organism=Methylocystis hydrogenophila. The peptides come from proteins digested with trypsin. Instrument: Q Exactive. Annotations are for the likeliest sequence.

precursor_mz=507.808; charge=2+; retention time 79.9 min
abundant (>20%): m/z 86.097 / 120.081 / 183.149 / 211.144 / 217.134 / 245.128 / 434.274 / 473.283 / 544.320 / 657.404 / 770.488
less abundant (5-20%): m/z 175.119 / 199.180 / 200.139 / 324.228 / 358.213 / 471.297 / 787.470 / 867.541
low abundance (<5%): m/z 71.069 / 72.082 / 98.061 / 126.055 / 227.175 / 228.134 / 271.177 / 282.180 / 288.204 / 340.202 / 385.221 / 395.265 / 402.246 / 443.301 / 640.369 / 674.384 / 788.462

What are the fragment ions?
175.119 -> y1 +R, 288.204 -> y2 +L, 402.246 -> y3 +N, 473.283 -> y4 +A, 544.320 -> y5 +A, 657.404 -> y6 +L, 770.488 -> y7 +L, 867.541 -> y8 +P, 434.274 -> y8++, 245.128 -> b2 +FP, 358.213 -> b3 +L, 471.297 -> b4 +L, 271.177 -> y2-NH3, 385.221 -> y3-NH3, 340.202 -> b3-H2O, 217.134 -> a2, 443.301 -> a4, 183.149 -> internal PL-CO, 199.180 -> internal LL-CO, 200.139 -> internal NL-CO, 211.144 -> internal PL, 227.175 -> internal LL, 228.134 -> internal NL, 324.228 -> internal PLL, 395.265 -> internal PLLA, 86.097 -> immonium L/I, 120.081 -> immonium F

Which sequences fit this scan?
FPLLAANLR, probability 0.99

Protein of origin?
Bifunctional metallophosphatase/5'-nucleotidase (F7D13_02635, A0ABX6EHT4, Methylocystis rosea), residues 129 to 137 (other genes whose proteins hold it: 1).

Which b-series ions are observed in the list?
b2, b3 and b4.

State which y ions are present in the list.
y1, y2, y3, y4, y5, y6, y7 and y8.

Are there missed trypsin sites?
No, none.